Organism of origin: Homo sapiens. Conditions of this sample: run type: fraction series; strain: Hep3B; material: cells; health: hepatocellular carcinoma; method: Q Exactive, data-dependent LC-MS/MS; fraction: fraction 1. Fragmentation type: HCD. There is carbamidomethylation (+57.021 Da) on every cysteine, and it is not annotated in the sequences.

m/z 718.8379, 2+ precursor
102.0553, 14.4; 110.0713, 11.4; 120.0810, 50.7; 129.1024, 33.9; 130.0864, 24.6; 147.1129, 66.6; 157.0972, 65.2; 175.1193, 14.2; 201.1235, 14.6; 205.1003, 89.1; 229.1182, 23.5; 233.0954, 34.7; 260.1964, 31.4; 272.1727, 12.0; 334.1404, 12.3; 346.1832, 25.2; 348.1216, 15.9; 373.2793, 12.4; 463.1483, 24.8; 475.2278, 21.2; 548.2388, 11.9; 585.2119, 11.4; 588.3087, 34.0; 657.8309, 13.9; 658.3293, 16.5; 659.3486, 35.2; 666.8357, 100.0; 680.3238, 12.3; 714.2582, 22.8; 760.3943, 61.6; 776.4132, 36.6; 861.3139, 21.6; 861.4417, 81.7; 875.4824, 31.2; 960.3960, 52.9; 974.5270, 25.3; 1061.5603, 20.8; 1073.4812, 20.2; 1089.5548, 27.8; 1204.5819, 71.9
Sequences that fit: {"TMDDLTTALEGNR": "99%"}
PTMs: none; Elemental formula: C57H97N17O24S; Matched intensity: 49%; Cleavages seen: 10 of 12; Source protein: Branched-chain-amino-acid aminotransferase, cytosolic (BCAT1, P54687); Protein positions: 312-324; Neutral mass: 1435.661 Da; Order taken from the database: T1-M2, G11-N12
Explained peaks: 102.0553 immonium E; 175.1193 y1; 201.1235 int(DL-CO); 205.1003 a2; 229.1182 int(DL); 233.0954 b2; 346.1832 y3; 348.1216 b3; 463.1483 b4; 475.2278 y4; 588.3087 y5; 659.3486 y6; 760.3943 y7; 861.4417 y8; 974.5270 y9; 1073.4812 b10-H2O; 1089.5548 y10; 1204.5819 y11